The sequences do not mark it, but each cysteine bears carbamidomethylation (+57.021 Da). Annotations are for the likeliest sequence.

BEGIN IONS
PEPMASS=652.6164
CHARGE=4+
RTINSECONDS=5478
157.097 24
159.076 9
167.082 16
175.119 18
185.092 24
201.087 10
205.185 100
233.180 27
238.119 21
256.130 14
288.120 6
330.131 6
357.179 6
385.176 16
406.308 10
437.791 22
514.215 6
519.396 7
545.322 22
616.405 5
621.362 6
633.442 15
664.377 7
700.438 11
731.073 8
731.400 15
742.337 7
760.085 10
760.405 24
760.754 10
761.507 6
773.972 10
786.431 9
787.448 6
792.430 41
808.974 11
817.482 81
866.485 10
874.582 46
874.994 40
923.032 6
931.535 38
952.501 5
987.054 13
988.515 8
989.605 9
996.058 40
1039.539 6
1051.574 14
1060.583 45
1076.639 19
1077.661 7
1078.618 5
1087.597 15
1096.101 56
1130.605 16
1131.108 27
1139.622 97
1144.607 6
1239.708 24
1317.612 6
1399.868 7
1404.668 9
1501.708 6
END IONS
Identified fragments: 175.119 = y1 | 406.308 = y3 | 519.396 = y4 | 633.442 = y5 | 761.507 = y6 | 874.582 = y7 | 437.791 = y7++ | 989.605 = y8 | 1076.639 = y9 | 1239.708 = y10 | 1399.868 = y11 | 700.438 = y11++ | 773.972 = y12++ | 817.482 = y13++ | 545.322 = y13+++ | 874.994 = y14++ | 931.535 = y15++ | 621.362 = y15+++ | 996.058 = y16++ | 664.377 = y16+++ | 1060.583 = y17++ | 1096.101 = y18++ | 731.073 = y18+++ | 1139.622 = y19++ | 760.085 = y19+++ | 792.430 = y20+++ | 233.180 = b2 | 616.405 = y5-NH3 | 808.974 = y13-NH3++ | 866.485 = y14-NH3++ | 923.032 = y15-NH3++ | 987.054 = y16-H2O++ | 1051.574 = y17-H2O++ | 1087.597 = y18-NH3++ | 1130.605 = y19-H2O++ | 1131.108 = y19-NH3++ | 205.185 = a2 | 157.097 = PS-CO internal | 159.076 = SA internal | 167.082 = PS-H2O internal | 185.092 = PS internal | 201.087 = AE internal | 238.119 = PSA-H2O internal | 256.130 = PSA internal | 288.120 = SAE internal | 330.131 = AEE internal | 357.179 = DLQ internal | 385.176 = PSAE internal | 514.215 = PSAEE internal
ID: (me2+4)-TVPSAEELDSFK(me2+4)YSDLQNLAK(me2+4)R [fairly confident, 90%]
Mods: a deuterated dimethyl label on the N-terminus, a deuterated dimethyl label on K12 and a deuterated dimethyl label on K21
Molecular formula: C116H175[2H]12N29O38
Precursor error: +0.8 ppm
Bonds covered: 19 of 21
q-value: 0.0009
From protein: Nucleolar and spindle-associated protein 1 (Nusap1, Q9ERH4)
Position in protein: 2-23
Neutral mass: 2606.436 Da
Residues whose order the peaks leave open: T1-V2, A20-K21

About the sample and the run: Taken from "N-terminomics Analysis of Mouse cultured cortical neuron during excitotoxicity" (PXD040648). Sample: Mus musculus. Experimental condition: strain: C57BL/6; material: primary cortical neurons (embryonic, 7 days in vitro); medium: neurobasal medium with B27; extract: N-terminal peptide enrichment (TAILS); fraction: fraction 2. Digest: trypsin. Run on LTQ Orbitrap, fragmented with HCD.